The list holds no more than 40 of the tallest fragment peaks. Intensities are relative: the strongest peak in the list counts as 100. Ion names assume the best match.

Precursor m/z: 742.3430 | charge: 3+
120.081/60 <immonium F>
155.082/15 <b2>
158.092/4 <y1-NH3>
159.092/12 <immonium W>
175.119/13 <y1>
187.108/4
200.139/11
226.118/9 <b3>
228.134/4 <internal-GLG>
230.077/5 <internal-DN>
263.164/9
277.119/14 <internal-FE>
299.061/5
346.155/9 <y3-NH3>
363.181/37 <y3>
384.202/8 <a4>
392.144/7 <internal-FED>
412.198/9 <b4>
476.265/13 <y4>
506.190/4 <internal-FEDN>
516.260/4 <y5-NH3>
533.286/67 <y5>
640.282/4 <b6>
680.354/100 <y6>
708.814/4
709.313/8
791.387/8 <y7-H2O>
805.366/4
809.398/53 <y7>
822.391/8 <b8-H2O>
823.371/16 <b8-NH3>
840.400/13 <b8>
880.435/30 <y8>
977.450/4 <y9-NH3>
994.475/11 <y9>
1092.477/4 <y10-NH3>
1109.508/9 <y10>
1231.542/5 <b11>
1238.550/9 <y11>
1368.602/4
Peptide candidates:
  GPAWNNSLFEDNAEFGLGMR	secure, 99%
PTMs: none; Share of listed intensity explained: 92%; Backbone bonds with an ion: 15 of 19; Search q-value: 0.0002; Protein match: Pyruvate-flavodoxin oxidoreductase (THSYN_04340, A0A2K8U3Z8); Position in protein: 878-897; Organism: Candidatus Thiodictyon

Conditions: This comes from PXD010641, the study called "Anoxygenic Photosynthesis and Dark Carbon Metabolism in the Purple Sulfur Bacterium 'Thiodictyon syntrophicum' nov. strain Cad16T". The specimen is from Candidatus Thiodictyon syntrophicum str. Cad16. Protease: trypsin. Mass spectrometer: Q Exactive. Fragmentation method: HCD.